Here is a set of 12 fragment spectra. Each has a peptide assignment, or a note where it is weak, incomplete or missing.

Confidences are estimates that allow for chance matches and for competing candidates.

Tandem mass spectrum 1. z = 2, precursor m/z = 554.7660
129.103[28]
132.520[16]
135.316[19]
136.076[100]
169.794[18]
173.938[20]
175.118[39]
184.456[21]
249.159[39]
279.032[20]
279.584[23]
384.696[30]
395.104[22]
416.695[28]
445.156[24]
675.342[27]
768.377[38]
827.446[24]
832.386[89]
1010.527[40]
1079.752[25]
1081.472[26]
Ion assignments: no ion series assigned
Possible sequences: not identified
Precursor neutral mass: 1107.517 Da

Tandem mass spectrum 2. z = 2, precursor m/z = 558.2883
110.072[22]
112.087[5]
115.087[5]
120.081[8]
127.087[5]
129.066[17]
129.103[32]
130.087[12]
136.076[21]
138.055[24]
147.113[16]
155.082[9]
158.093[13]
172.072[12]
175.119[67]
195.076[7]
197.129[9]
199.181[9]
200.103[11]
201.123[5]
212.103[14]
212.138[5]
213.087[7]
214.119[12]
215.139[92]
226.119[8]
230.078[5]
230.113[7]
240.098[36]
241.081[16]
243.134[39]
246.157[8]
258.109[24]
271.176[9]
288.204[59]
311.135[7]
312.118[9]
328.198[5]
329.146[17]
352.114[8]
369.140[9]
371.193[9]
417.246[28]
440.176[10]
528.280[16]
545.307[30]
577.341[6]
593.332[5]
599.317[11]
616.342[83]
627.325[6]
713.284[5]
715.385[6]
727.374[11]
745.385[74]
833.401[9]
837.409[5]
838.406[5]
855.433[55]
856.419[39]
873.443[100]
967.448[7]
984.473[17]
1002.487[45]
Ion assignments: 112.087 = immonium R-NH3; 158.093 = y1-NH3+; 175.119 = y1+; 200.103 = int(AQ); 215.139 = a2+; 230.113 = int(EQ-CO); 240.098 = int(EQ-H2O); 243.134 = b2+; 258.109 = int(EQ); 271.176 = y2-NH3+; 288.204 = y2+; 311.135 = int(QEA-H2O); 329.146 = int(QEA); 371.193 = b3+; 417.246 = y3+; 528.280 = y4-NH3+; 545.307 = y4+; 599.317 = y5-NH3+; 616.342 = y5+; 727.374 = y6-H2O+; 745.385 = y6+; 855.433 = y7-H2O+; 856.419 = y7-NH3+; 873.443 = y7+; 984.473 = y8-H2O+; 1002.487 = y8+
Possible sequences:
1. IEQEAQELR [99%]
Precursor error: +0.2 ppm | Precursor neutral mass: 1114.562 Da | Order taken from the database: none

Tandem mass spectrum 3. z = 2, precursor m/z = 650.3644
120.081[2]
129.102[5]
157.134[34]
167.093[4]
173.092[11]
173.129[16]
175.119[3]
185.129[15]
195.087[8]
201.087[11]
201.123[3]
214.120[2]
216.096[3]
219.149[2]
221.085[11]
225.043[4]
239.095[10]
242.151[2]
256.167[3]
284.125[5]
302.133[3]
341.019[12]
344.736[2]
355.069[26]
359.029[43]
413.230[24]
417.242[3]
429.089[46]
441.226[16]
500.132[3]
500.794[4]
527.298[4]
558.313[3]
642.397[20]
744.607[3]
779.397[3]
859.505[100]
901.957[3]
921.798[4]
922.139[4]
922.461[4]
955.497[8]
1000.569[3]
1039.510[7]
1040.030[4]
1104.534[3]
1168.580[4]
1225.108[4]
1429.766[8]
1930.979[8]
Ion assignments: no ion series assigned
Possible sequences: not identified
Precursor neutral mass: 1298.714 Da

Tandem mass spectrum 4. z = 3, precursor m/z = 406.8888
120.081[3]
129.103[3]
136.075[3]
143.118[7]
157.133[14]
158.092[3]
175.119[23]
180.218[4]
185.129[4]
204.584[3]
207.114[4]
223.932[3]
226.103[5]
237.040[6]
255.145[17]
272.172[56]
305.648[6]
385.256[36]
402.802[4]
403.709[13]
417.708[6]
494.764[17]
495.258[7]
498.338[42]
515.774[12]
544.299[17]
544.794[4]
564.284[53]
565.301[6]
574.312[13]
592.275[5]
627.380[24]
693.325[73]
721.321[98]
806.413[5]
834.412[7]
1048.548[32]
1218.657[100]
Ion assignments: 136.075 = immonium Y; 158.092 = y1-NH3+; 175.119 = y1+; 255.145 = y2-NH3+; 272.172 = y2+; 385.256 = y3+; 498.338 = y4+; 693.325 = a5+; 721.321 = b5+; 806.413 = a6+; 834.412 = b6+; 1218.657 = precursor+
Possible sequences:
1. [Acetyl]-YELLC[Carbamidomethyl]LLPR [65%]
Precursor neutral mass: 1217.645 Da

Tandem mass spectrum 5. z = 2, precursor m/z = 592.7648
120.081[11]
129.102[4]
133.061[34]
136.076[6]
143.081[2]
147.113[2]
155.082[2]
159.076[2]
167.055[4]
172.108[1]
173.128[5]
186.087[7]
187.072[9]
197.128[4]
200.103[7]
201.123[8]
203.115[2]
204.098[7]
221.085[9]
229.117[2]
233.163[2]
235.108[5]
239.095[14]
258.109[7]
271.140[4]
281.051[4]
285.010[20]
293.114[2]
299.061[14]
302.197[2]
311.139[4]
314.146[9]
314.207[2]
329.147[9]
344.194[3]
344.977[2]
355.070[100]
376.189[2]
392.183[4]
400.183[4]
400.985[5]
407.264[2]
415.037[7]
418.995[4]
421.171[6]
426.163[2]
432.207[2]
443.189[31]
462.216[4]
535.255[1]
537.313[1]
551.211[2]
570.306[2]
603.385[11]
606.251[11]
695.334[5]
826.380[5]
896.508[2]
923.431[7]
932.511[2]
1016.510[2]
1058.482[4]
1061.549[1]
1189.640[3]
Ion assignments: no ion series assigned
Possible sequences: unassigned
Precursor neutral mass: 1183.515 Da

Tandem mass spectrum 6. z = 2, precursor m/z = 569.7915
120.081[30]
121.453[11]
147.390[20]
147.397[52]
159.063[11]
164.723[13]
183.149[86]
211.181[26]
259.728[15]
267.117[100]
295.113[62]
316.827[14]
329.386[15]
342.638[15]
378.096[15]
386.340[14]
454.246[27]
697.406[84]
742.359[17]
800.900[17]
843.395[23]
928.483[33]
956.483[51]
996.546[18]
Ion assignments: 120.081 = immonium F; 267.117 = a2+; 295.113 = b2+; 454.246 = int(PIGW); 697.406 = y6+
Possible sequences:
1. MYFPIGWPK [45%]
Precursor neutral mass: 1137.568 Da

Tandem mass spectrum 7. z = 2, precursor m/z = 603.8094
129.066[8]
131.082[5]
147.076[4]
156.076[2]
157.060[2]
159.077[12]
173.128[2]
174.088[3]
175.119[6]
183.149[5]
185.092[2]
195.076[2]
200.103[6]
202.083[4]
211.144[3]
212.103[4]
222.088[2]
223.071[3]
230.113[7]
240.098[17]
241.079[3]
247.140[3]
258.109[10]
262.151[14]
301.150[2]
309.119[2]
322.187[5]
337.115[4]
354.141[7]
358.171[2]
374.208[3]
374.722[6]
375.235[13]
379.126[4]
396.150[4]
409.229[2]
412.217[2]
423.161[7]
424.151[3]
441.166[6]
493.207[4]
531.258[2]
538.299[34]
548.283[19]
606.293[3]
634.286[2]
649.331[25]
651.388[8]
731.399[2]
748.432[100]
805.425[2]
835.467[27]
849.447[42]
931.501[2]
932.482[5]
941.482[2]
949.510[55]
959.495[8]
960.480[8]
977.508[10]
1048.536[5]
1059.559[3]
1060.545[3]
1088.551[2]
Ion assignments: no ion series assigned
Possible sequences: no confident match
Precursor neutral mass: 1205.604 Da

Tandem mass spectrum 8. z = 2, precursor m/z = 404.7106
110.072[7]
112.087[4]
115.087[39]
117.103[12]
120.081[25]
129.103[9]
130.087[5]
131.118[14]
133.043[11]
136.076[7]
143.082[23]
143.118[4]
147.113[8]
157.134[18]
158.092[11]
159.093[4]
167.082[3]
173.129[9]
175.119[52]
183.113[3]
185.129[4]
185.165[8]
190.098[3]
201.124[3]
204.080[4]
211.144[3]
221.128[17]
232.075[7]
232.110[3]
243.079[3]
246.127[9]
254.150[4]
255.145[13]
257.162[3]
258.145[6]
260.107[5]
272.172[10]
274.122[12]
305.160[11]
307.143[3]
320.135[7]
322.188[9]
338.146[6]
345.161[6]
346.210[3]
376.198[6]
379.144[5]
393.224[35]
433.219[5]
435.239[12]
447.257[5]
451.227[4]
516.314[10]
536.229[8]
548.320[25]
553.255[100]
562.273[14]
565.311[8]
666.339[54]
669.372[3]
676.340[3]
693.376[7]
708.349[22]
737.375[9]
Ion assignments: 112.087 = immonium R-NH3; 115.087 = a2+; 120.081 = immonium F; 133.043 = immonium C(cam); 143.082 = b2+; 157.134 = int(AL-CO); 158.092 = y1-NH3+; 175.119 = y1+; 185.129 = int(AL); 204.080 = int(C[Carbamidomethyl]A-CO); 232.075 = int(C[Carbamidomethyl]A); 246.127 = int(LC[Carbamidomethyl]-CO); 274.122 = int(LC[Carbamidomethyl]); 305.160 = y2-NH3+; 322.188 = y2+; 345.161 = int(ALC[Carbamidomethyl]); 376.198 = y3-NH3+; 379.144 = int(C[Carbamidomethyl]AF); 393.224 = y3+; 536.229 = y4-NH3+; 553.255 = y4+; 666.339 = y5+; 737.375 = y6+
Possible sequences:
1. AALC[Carbamidomethyl]AFR [98%]
Precursor error: +0.6 ppm | Precursor neutral mass: 807.407 Da | Order taken from the database: none

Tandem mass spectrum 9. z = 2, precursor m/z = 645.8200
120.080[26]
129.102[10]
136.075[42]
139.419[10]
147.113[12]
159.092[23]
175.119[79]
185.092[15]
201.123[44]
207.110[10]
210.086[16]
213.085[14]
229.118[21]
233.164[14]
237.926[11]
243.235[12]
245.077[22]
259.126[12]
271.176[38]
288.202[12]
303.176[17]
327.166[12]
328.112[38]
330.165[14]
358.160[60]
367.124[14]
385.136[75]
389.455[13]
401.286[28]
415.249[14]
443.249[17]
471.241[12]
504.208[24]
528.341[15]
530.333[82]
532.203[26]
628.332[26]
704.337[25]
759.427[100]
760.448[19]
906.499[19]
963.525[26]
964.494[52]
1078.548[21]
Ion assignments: no ion series assigned
Possible sequences: not identified
Precursor neutral mass: 1289.625 Da

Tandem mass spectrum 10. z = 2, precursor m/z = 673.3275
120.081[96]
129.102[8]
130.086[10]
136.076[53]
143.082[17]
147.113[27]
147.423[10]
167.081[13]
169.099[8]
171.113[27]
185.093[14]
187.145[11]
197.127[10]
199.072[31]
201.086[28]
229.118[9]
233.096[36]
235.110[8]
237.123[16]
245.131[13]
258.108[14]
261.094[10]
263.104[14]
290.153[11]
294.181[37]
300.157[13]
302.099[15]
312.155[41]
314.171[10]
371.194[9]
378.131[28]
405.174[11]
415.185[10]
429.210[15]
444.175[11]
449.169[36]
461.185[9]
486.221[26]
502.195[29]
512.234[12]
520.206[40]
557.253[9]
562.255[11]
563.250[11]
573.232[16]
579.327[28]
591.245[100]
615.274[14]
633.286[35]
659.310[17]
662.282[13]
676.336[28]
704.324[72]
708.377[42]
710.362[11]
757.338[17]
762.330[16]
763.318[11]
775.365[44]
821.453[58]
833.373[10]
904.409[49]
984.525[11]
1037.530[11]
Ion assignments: 120.081 = immonium F; 129.102 = y1-H2O+; 130.086 = y1-NH3+; 136.076 = immonium Y; 147.113 = y1+; 233.096 = a2+; 261.094 = b2+; 294.181 = y2+; 579.327 = y4+; 708.377 = y5+; 821.453 = y6+; 984.525 = y7+
Possible sequences:
1. EMTYLEWVFK [95%]
Precursor error: -1.5 ppm | Precursor neutral mass: 1344.640 Da | Order taken from the database: E1-M2, W7-V8

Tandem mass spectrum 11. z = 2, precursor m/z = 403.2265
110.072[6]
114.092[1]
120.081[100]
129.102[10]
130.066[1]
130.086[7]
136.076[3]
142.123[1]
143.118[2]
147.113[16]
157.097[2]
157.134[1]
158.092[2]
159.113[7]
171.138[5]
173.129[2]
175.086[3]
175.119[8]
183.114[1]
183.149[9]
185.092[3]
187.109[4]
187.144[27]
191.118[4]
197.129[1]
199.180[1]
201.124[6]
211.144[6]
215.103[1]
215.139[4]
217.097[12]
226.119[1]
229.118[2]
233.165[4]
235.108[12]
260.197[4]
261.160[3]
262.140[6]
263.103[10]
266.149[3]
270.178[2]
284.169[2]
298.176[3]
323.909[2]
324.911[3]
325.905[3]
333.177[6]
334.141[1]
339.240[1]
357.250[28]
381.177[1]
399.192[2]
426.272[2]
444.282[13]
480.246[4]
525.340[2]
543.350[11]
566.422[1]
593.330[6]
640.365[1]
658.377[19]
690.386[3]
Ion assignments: 120.081 = immonium F; 129.102 = y1-H2O+; 130.086 = y1-NH3+; 147.113 = y1+; 157.097 = int(SP-CO); 159.113 = int(VS-CO); 183.149 = int(PI-CO); 185.092 = int(SP); 187.109 = int(VS); 211.144 = int(PI); 215.103 = int(DV); 235.108 = a2+; 260.197 = y2+; 263.103 = b2+; 298.176 = int(SPI); 339.240 = y3-H2O+; 357.250 = y3+; 426.272 = y4-H2O+; 444.282 = y4+; 525.340 = y5-H2O+; 543.350 = y5+; 640.365 = y6-H2O+; 658.377 = y6+
Possible sequences:
1. FDVSPIK [98%]
Precursor error: +0.4 ppm | Precursor neutral mass: 804.438 Da | Order taken from the database: none

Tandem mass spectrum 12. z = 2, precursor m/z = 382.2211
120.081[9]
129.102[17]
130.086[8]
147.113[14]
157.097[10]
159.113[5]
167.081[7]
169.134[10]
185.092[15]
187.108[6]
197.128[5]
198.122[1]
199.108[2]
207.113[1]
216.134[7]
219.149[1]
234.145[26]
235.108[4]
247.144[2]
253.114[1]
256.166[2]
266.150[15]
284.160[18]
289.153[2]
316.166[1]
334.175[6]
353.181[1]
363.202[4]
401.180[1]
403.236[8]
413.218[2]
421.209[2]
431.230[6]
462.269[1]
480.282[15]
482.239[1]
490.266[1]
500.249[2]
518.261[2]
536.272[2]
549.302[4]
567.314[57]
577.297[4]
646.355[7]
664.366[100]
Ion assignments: 120.081 = immonium F; 129.102 = y1-H2O+; 130.086 = y1-NH3+; 147.113 = y1+; 157.097 = int(PS-CO); 159.113 = int(SV-CO); 167.081 = int(PS-H2O); 169.134 = a2+; 185.092 = int(PS); 187.108 = int(SV); 197.128 = b2+; 207.113 = int(FS-CO); 216.134 = y2-H2O+; 219.149 = int(VF-CO); 234.145 = y2+; 235.108 = int(FS); 247.144 = int(VF); 256.166 = a3+; 266.150 = b3-H2O+; 284.160 = b3+; 316.166 = int(SVF-H2O); 334.175 = int(SVF); 363.202 = y3-H2O+; 421.209 = int(SVFS); 431.230 = int(PSVF); 462.269 = y4-H2O+; 480.282 = y4+; 518.261 = int(PSVFS); 549.302 = y5-H2O+; 567.314 = y5+; 646.355 = y6-H2O+; 664.366 = y6+
Possible sequences:
1. VPSVFSK [80%]
Precursor neutral mass: 762.428 Da

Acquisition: The study covers Spodoptera frugiperda and Trichoplusia ni. Enzyme used for proteolysis: trypsin. Multiply charged fragments may be listed at their singly charged m/z, since the data were charge-deconvoluted.